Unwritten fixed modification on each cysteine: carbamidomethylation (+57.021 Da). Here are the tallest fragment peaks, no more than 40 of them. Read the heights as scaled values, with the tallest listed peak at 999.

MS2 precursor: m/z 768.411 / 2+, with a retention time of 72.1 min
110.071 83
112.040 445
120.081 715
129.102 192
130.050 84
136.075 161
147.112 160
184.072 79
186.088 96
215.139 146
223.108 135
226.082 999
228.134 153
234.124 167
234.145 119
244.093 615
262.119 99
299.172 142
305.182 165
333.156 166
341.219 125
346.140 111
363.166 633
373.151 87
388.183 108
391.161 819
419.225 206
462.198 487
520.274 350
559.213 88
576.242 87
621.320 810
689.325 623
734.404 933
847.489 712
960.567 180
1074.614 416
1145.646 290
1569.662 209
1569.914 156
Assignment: [Acetyl]-SNFANLIITTNASK 0.99
Molecular formula: C67H110N18O23
Calculated mass: 1534.7991 Da
Bonds covered: 13 of 13
Residues the ladder does not order: none
Fragment ions: 120.081: imm F, 129.102: y1-H2O, 130.050: b1, 147.112: y1, 186.088: int(AN), 215.139: int(IT), 226.082: b2-H2O, 228.134: int(NL), 234.124: int(NF-CO), 234.145: y2, 244.093: b2, 262.119: int(NF), 299.172: int(ANL), 305.182: y3, 333.156: int(NFA), 341.219: int(NLI), 363.166: a3, 373.151: b3-H2O, 388.183: int(TTNA), 391.161: b3, 419.225: y4, 462.198: b4, 520.274: y5, 559.213: b5-NH3, 576.242: b5, 621.320: y6, 689.325: b6, 734.404: y7, 847.489: y8, 960.567: y9, 1074.614: y10, 1145.646: y11

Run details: The origin of the sample is Schistosoma mansoni. Experimental condition: material: esophageal fragment; time: adult, 45 days after mouse infection. Digestion: trypsin.